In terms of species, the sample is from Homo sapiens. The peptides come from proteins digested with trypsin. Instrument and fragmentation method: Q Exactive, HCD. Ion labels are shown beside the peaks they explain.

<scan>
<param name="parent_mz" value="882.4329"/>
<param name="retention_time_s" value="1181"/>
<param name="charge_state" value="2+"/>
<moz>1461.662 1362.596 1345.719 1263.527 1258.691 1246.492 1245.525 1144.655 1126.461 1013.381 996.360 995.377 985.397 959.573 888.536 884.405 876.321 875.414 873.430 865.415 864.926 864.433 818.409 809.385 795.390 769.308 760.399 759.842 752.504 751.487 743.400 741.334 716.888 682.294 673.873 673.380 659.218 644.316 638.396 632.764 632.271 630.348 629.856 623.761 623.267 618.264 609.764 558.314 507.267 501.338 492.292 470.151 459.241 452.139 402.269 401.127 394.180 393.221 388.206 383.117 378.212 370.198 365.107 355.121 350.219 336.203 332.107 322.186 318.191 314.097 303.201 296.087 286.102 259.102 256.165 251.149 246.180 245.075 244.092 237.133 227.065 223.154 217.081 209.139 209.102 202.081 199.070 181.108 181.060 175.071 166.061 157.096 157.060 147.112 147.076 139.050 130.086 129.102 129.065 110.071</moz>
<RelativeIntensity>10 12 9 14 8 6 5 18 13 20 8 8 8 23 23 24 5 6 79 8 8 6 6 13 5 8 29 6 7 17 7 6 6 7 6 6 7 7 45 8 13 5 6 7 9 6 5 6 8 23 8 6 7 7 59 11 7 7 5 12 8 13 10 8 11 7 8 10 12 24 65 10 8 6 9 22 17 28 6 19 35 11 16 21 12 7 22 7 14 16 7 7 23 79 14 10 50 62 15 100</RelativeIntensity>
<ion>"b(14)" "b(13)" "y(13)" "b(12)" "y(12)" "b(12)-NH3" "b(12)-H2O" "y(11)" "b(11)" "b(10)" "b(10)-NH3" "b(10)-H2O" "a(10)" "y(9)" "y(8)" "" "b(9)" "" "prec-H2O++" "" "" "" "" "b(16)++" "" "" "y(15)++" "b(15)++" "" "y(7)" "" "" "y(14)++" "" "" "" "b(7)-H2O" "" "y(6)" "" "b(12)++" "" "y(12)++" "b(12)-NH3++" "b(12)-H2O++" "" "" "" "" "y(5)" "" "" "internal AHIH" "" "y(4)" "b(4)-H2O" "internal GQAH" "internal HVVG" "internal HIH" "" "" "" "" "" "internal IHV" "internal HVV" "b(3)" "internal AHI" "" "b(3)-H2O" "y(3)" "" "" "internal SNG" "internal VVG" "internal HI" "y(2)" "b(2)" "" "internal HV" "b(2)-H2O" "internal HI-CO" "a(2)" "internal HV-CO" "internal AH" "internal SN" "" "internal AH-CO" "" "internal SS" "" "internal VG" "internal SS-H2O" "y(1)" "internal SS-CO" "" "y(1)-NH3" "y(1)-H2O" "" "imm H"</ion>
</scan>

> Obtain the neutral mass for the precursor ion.
The m/z less the proton mass (1.00728), all multiplied by 2, is 1762.851 Da.

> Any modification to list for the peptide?
No.

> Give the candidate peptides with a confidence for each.
  EDSSSNGQAHIHVVGVK (0.99)

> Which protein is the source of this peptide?
AT-rich interactive domain-containing protein 2 (ARID2, Q68CP9), residues 584 to 600.